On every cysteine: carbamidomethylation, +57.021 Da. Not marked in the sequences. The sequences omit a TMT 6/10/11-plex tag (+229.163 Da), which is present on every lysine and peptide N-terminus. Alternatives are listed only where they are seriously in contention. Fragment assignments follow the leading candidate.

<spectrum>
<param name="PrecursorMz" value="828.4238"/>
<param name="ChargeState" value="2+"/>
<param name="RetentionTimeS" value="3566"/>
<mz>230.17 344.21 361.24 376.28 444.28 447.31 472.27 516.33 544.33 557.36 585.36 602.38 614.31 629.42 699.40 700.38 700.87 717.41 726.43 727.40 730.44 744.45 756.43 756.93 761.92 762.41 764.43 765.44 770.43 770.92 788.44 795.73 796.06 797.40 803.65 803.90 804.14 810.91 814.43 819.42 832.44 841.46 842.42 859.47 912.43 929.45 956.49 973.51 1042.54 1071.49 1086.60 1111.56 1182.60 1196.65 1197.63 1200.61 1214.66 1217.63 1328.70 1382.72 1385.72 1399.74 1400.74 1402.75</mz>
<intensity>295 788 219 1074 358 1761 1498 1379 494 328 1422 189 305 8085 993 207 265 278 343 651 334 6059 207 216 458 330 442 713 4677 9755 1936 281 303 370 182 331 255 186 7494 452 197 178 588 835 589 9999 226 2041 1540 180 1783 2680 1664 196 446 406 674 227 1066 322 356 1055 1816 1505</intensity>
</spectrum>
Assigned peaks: y1 +K 376.28, y2 +A 447.31, y3 +S(+79.97) 614.31, y4 +I 727.40, y5 +D 842.42, y7 +ND 1071.49, b1 +N 344.21, b2 +Q 472.27, b3 +L 585.36, b4 +N 699.40, b5 +D 814.43, b6 +D 929.45, b7 +I 1042.54, y3-H3PO4 516.33, y4-H3PO4 629.42, y5-H3PO4 744.45, y6-H3PO4 859.47, y7-H3PO4 973.51, y8-H3PO4 1086.60, y9-H3PO4 1214.66, b5-NH3 797.40, b6-NH3 912.43, b8-H3PO4 1111.56, b9-H3PO4 1182.60, a2 444.28, a3 557.36, precursor-H2O^2 819.42, cleaved tag 230.17
Candidate peptides:
- NQLNDDIS(+79.97)AK	high
Mods: phosphorylation on S8 | Error: -0.2 ppm | Explained intensity: 65% | Bonds covered: 9 of 9 | Source protein: Uncharacterized protein (PF3D7_1241200, Q8I517) | Residues: 2233-2242 | Protein's organism: Plasmodium falciparum | Order taken from the database: none

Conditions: Sample from Plasmodium falciparum 3D7. Experimental condition: strain: 3D7 DiCre PP7-HA:loxP; material: schizonts (saponin-lysed parasite pellet); medium: RPMI 1640 with Albumax II in human erythrocytes; extract: SMOAC phosphopeptide enrichment, basic reversed-phase fractionation; tmt channels: vehicle (DMSO) vs rapamycin-induced PP7 disruption, 5 each; fraction: fraction 4. For digestion, trypsin was used. Tandem mass spectra were obtained on Orbitrap Eclipse by means of CID fragmentation.